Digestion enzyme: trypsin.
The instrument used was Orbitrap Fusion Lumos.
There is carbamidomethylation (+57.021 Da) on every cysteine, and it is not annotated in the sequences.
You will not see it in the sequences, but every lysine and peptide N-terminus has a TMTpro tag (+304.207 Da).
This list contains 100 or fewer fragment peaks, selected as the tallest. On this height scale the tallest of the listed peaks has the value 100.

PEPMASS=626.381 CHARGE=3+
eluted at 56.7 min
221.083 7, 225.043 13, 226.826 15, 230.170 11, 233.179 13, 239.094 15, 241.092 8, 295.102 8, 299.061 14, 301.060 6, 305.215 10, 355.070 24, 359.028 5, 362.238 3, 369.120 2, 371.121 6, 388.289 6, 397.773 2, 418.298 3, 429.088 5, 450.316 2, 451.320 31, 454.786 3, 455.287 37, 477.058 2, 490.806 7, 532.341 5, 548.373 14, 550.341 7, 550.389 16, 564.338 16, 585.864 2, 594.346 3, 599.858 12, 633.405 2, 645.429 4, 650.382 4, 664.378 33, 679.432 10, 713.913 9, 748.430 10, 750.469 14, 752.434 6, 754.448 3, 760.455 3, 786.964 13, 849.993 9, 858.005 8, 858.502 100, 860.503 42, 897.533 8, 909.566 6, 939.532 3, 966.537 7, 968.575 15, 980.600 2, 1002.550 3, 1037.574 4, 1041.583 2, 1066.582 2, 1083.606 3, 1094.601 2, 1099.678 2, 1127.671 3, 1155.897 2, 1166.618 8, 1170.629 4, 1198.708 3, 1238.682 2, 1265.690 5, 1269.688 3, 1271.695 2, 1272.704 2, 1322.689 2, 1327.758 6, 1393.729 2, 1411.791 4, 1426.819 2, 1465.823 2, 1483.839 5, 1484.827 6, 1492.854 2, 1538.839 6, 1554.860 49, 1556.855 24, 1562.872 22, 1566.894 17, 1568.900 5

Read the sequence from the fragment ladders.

Precursor m/z 626.381 at 3+ works out to 1876.121 Da neutral mass.

y fragments, read from the C-terminus, starting with one water and one proton (19.018):
y1 451.320: +432.302 = K(+304.21)
y2 550.389: +99.069 = V
y3 679.432: +129.043 = E
y4 750.469: +71.037 = A
y5 897.533: +147.064 = F
y6 968.575: +71.042 = A
y7 1083.606: +115.031 = D
Interval from the last y ion to the full peptide (MH+): 793.52 = a gap consistent with G + K(+304.21), after taking off the terminal +304.21

The b series is read from the N-terminus and starts from a proton (1.007):
b1 362.238: +361.231 = G with the terminal +304.21
b3 909.566: +547.328 = a gap consistent with D + K(+304.21)
b4 980.600: +71.034 = A
b5 1127.671: +147.071 = F
b6 1198.708: +71.037 = A
b7 1327.758: +129.050 = E
b8 1426.819: +99.061 = V
From the end of the b ladder to the whole peptide (MH+, less water): 432.30 = K(+304.21)

b 362.238 plus y 1083.606 differs from the neutral mass plus two protons by 432.29 = K(+304.21)

Record: peptide GKDAFAEVK, matched; mass 1876.124 Da, calculated.

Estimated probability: 0.99
Ions assigned: 451.320 = y1+ | 550.389 = y2+ | 679.432 = y3+ | 750.469 = y4+ | 897.533 = y5+ | 968.575 = y6+ | 1083.606 = y7+ | 362.238 = b1+ | 397.773 = b2++ | 909.566 = b3+ | 455.287 = b3++ | 980.600 = b4+ | 490.806 = b4++ | 1127.671 = b5+ | 564.338 = b5++ | 1198.708 = b6+ | 599.858 = b6++ | 1327.758 = b7+ | 664.378 = b7++ | 1426.819 = b8+ | 713.913 = b8++ | 1066.582 = y7-NH3+ | 1099.678 = a5+ | 305.215 = intact tag